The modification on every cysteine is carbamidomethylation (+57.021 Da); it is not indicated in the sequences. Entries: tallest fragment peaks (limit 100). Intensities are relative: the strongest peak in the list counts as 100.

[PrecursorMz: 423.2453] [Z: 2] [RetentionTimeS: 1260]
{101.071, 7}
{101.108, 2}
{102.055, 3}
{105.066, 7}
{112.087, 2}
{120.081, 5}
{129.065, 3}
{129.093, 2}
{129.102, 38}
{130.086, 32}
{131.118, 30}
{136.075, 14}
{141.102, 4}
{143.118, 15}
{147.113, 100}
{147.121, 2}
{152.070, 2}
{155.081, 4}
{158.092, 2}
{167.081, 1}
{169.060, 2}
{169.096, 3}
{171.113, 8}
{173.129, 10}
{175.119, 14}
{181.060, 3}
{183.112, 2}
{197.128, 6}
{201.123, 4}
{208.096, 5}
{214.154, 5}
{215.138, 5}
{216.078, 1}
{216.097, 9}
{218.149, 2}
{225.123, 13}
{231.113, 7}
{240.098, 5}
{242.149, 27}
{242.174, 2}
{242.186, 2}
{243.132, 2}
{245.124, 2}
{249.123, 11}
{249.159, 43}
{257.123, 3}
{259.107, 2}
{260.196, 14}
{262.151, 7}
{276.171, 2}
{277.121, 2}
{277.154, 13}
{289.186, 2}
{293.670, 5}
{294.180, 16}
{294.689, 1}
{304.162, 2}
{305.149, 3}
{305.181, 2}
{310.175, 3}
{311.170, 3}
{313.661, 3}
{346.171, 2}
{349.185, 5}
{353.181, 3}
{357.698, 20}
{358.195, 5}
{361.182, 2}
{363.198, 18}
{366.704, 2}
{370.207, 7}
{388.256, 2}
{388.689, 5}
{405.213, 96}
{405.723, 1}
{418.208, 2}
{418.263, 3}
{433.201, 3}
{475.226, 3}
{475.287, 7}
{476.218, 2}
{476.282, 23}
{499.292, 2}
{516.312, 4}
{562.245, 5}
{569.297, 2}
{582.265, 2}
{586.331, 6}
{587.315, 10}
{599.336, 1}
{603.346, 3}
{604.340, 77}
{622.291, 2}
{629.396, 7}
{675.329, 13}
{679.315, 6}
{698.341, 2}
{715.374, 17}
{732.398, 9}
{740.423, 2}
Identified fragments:
175.12 → y1 +R
262.15 → y2 +S
363.20 → y3 +T
476.28 → y4 +L
604.34 → y5 +Q
732.40 → y6 +Q
366.70 → y6++
242.15 → b2 +LQ
370.21 → b3 +Q
158.09 → y1-NH3
245.12 → y2-NH3
346.17 → y3-NH3
586.33 → y5-H2O
587.32 → y5-NH3
293.67 → y5-H2O++
715.37 → y6-NH3
357.70 → y6-H2O++
225.12 → b2-NH3
353.18 → b3-NH3
214.15 → a2
101.07 → Q immonium
112.09 → R-NH3 immonium
Assignment: LQQLTSR
Est. probability: 99%
Formula: C35H64N12O12 | Calculated monoisotopic mass: 844.4767 Da | Precursor error: -0.7 ppm | Precursor neutral mass: 844.476 Da | Order taken from the database: none

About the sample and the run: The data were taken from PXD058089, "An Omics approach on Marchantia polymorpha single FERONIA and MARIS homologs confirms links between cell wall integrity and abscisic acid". Organism: Marchantia polymorpha. Recorded for this sample: run type: fraction series; material: thallus with rhizoids; pooled conditions: Tak-1, Tak-2, Mpfer-1, Mpmri-1; extract: strong cation exchange fractionation; fraction: SCX fraction 7. The protein sample was treated with trypsin for digestion. Fragmentation by HCD; spectra measured on Q Exactive Plus.